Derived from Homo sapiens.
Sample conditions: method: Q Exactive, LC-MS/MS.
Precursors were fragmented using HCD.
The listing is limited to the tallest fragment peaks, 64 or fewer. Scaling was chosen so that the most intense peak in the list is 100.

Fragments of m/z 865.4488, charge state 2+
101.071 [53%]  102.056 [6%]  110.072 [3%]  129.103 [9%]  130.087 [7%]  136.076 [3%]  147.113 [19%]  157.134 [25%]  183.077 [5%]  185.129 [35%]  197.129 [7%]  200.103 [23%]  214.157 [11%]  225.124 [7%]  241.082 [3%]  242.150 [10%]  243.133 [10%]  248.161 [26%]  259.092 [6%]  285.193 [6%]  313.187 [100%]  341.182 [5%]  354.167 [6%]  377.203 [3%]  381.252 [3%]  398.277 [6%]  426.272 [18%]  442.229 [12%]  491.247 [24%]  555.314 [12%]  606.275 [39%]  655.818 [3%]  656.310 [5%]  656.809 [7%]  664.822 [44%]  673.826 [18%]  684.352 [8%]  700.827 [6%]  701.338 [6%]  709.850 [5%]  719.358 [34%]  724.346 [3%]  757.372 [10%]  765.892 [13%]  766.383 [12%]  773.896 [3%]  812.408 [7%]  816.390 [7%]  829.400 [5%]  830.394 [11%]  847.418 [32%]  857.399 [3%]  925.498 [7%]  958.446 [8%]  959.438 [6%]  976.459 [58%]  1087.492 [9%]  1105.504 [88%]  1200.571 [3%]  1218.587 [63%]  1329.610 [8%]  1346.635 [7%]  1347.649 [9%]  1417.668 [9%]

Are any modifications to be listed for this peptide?
Nope.

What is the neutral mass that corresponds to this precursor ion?
The expression (m/z − 1.00728) × 2 evaluates to 1728.883 Da.

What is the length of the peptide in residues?
Residues: 15.

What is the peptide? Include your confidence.
AKIAQLEEQLDNETK 99%

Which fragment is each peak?
101.07 [Imm-Q] | 102.06 [Imm-E] | 129.10 [y1-H2O] | 130.09 [y1-NH3] | 147.11 [y1] | 157.13 [int(IA-CO)] | 185.13 [int(IA)] | 200.10 [int(AQ)] | 214.16 [int(QL-CO)] | 225.12 [int(LE-H2O)] | 241.08 [int(EE-H2O)] | 242.15 [int(QL)] | 243.13 [int(LE)] | 248.16 [y2] | 259.09 [int(EE)] | 313.19 [int(IAQ)] | 377.20 [y3] | 426.27 [int(IAQL)] | 442.23 [int(AQLE)] | 491.25 [y4] | 606.28 [y5] | 664.82 [y11-H2O^2+] | 673.83 [y11^2+] | 700.83 [y12-NH3^2+] | 719.36 [y6] | 757.37 [y13-NH3^2+] | 765.89 [y13^2+] | 829.40 [y7-H2O] | 830.39 [y7-NH3] | 847.42 [y7] | 958.45 [y8-H2O] | 959.44 [y8-NH3] | 976.46 [y8] | 1087.49 [y9-H2O] | 1105.50 [y9] | 1200.57 [y10-H2O] | 1218.59 [y10] | 1329.61 [y11-NH3] | 1346.64 [y11] | 1347.65 [y11 iso1]

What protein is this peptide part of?
Myosin-9 (MYH9, P35579), residues 1814 to 1828.

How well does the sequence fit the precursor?
The error is -3.7 ppm relative to the theoretical m/z of 865.4520.

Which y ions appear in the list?
y1, y2, y3, y4, y5, y6, y7, y8, y9, y10, y11 and y13.

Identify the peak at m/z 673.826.
m/z 673.826 is assigned as y11^2+, that is, the last 11 residues (QLEEQLDNETK), charge 2+.